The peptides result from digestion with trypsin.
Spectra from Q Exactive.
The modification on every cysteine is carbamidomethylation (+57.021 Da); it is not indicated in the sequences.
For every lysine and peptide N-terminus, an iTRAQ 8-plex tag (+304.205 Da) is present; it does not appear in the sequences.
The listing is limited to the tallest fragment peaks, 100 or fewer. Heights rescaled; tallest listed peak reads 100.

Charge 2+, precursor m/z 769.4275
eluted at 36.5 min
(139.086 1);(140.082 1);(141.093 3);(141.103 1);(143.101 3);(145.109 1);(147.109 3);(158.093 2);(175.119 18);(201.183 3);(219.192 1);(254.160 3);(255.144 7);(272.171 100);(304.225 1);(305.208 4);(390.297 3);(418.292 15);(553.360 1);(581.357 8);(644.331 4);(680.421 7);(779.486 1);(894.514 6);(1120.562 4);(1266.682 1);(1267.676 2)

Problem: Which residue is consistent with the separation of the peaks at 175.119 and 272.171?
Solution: Between the peaks lies a gap of 97.052, matching proline (P), for which the residue mass is 97.053.

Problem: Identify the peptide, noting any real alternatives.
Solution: IYVVDVGSEPR [secure]

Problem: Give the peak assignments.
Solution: [(175.119, "y1+"), (272.171, "y2+"), (644.331, "y6+"), (1120.562, "y10+"), (418.292, "b1+"), (581.357, "b2+"), (680.421, "b3+"), (779.486, "b4+"), (894.514, "b5+"), (1266.682, "b9+"), (158.093, "y1-NH3+"), (254.160, "y2-H2O+"), (255.144, "y2-NH3+"), (390.297, "a1+"), (553.360, "a2+"), (305.208, "tag ion"), (1267.676, "b9+ M+1")]

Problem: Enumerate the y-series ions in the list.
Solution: y1, y2, y6 and y10.

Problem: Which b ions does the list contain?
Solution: b1, b2, b3, b4, b5 and b9.